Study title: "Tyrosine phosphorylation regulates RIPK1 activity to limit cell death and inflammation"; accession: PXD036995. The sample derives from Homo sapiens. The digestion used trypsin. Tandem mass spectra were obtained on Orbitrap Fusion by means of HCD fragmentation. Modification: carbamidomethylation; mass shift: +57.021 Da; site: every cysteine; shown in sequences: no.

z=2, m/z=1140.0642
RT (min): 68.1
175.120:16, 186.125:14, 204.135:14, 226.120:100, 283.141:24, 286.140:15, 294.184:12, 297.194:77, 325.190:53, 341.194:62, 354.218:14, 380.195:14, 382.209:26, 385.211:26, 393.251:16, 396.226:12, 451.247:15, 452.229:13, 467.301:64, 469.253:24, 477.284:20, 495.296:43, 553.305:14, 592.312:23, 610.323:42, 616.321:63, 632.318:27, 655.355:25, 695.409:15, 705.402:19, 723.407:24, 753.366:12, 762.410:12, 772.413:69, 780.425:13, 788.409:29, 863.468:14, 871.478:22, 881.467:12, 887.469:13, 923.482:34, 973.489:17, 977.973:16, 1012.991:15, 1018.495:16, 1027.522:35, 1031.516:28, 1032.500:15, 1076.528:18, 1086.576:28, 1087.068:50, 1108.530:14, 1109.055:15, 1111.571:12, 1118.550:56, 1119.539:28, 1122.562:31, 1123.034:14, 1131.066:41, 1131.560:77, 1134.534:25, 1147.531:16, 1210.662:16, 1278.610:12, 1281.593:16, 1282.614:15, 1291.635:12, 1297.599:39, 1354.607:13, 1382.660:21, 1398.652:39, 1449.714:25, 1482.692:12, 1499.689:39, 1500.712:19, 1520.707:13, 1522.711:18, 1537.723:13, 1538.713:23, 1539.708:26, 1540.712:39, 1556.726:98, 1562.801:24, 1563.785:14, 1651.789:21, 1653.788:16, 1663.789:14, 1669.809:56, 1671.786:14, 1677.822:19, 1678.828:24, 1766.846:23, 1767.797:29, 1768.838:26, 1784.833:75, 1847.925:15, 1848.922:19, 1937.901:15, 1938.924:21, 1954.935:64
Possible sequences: no reliable match